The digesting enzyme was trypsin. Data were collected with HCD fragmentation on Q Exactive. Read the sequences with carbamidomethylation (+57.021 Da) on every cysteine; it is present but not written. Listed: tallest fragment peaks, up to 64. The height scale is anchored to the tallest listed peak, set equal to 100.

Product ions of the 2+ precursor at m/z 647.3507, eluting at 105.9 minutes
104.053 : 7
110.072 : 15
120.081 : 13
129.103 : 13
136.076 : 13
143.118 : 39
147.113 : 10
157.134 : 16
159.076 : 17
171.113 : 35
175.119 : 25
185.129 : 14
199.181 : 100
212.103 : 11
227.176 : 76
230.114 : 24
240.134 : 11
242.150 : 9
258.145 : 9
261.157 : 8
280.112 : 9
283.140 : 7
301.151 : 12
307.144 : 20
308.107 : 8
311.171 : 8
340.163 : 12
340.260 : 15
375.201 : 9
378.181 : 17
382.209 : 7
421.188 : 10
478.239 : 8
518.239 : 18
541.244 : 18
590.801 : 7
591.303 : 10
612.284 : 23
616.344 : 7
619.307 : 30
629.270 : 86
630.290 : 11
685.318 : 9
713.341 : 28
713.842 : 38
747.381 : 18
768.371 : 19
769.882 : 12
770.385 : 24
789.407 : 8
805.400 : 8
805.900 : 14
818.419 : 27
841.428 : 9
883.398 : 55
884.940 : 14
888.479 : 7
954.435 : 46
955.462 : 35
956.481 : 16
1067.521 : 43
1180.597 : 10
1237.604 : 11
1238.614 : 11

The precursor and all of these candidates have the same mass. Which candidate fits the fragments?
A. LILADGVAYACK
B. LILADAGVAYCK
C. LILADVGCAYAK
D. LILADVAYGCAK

It's A: LILADGVAYACK. Compare the matched b and y ions: 13 for A, 11 for B, 10 for C and 10 for D.

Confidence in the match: 90%
Marked peaks: 147.113 (y1); 307.144 (y2); 378.181 (y3); 541.244 (y4); 612.284 (y5); 768.371 (y7); 883.398 (y8); 954.435 (y9); 1067.521 (y10); 1180.597 (y11); 590.801 (y11^2+); 227.176 (b2); 340.260 (b3); 129.103 (y1-H2O); 199.181 (a2); 136.076 (immonium Y)